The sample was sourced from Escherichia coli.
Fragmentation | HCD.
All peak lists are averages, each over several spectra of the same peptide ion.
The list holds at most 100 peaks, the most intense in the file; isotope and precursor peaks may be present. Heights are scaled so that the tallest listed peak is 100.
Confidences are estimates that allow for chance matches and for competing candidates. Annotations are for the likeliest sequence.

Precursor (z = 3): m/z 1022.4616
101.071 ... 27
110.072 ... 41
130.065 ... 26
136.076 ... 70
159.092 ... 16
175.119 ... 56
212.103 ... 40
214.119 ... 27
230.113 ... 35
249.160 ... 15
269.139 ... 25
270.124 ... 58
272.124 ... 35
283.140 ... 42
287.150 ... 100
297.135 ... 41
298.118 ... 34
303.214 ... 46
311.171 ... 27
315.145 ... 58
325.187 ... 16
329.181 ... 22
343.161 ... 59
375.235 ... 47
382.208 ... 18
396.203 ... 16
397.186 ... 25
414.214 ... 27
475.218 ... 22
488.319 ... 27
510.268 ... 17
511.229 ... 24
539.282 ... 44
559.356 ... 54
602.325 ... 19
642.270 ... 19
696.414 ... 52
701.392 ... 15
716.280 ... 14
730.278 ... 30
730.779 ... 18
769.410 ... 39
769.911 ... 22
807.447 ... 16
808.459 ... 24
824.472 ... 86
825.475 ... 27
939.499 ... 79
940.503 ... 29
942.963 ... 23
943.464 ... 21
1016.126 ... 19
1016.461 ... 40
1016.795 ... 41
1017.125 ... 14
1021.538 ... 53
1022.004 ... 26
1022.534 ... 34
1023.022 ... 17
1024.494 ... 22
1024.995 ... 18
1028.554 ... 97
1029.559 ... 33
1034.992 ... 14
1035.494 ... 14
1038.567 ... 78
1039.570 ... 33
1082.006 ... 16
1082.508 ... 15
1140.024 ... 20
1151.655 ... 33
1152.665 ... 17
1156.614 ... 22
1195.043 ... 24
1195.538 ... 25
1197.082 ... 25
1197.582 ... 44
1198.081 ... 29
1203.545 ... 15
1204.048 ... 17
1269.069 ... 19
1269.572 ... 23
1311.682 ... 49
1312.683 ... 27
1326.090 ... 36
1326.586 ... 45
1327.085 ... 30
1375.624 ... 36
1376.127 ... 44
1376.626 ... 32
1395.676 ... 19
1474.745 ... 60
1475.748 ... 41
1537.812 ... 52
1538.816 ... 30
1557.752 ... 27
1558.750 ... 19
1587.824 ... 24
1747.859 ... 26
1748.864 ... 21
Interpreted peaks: 175.12 y1 +R, 375.24 y3 +TV, 488.32 y4 +I, 559.36 y5 +A, 696.41 y6 +H, 824.47 y7 +Q, 939.50 y8 +D, 1038.57 y9 +V, 1151.66 y10 +I, 1311.68 y11 +C[Carbamidomethyl], 1474.75 y12 +Y, 1587.82 y13 +I, 1747.86 y14 +C[Carbamidomethyl], 942.96 y15^2 +H, 1024.49 y16^2 +Y, 1082.01 y17^2 +D, 1203.55 y19^2 +QD, 1269.07 y20^2 +M, 315.15 b2 +QW, 414.21 b3 +V, 807.45 y7-NH3, 1195.04 y19-NH3^2, 297.14 b2-H2O, 298.12 b2-NH3, 396.20 b3-H2O, 397.19 b3-NH3, 511.23 b4-H2O, 642.27 b5-H2O, 101.07 a1, 287.15 a2, 1016.46 prec-H2O^3, 343.16 internal VDQ, 110.07 immonium H, 136.08 immonium Y, 159.09 immonium W, 825.48 y7 isotope, 940.50 y8 isotope, 943.46 y15^2 isotope, 1016.80 prec-H2O^3 isotope, 1017.13 prec-H2O^3 2nd isotope, 1025.00 y16^2 isotope, 1039.57 y9 isotope, 1082.51 y17^2 isotope, 1152.67 y10 isotope, 1195.54 y19-NH3^2 isotope, 1204.05 y19^2 isotope, 1269.57 y20^2 isotope, 1312.68 y11 isotope, 1475.75 y12 isotope, 1748.86 y14 isotope
Suggested sequence: QWVN[Deamidated]MQDDYHC[Carbamidomethyl]IYC[Carbamidomethyl]IVDQHAITVR
Probability: 0.99
Modified residues: deamidation on N4, carbamidomethylation on C11 and carbamidomethylation on C14
Chemical formula: C133H197N37O41S3
Bond coverage: 20 of 23
Protein: Tryptophan--tRNA ligase (trpS, P00954)
Protein positions: 27-50